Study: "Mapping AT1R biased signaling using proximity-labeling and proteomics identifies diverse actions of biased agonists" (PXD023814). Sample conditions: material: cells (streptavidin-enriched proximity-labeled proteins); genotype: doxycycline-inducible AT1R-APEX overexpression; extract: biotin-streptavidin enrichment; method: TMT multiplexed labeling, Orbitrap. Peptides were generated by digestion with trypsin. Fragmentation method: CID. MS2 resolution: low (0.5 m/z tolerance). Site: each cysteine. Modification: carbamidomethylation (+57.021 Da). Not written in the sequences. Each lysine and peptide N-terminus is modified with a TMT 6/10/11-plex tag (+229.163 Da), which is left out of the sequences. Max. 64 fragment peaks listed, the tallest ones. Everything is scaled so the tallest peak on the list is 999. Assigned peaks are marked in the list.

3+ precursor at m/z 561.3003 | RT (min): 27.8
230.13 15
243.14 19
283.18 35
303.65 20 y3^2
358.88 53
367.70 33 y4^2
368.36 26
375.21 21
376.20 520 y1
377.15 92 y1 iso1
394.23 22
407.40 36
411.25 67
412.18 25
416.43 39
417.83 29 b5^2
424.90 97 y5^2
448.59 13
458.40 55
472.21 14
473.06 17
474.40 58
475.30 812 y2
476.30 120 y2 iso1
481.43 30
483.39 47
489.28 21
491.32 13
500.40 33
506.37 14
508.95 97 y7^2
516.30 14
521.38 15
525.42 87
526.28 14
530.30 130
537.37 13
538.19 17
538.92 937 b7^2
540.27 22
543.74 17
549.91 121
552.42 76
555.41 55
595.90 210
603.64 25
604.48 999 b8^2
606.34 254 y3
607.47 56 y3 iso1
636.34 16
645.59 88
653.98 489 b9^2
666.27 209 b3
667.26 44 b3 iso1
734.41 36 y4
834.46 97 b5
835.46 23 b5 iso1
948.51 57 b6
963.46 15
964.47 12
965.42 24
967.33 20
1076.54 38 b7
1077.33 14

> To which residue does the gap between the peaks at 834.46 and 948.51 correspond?
A difference of 114.05 is observed; it matches asparagine (N), residue mass 114.04.

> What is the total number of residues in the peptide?
Number of residues: 10.

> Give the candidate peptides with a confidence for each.
CFEPANQMVK, 99%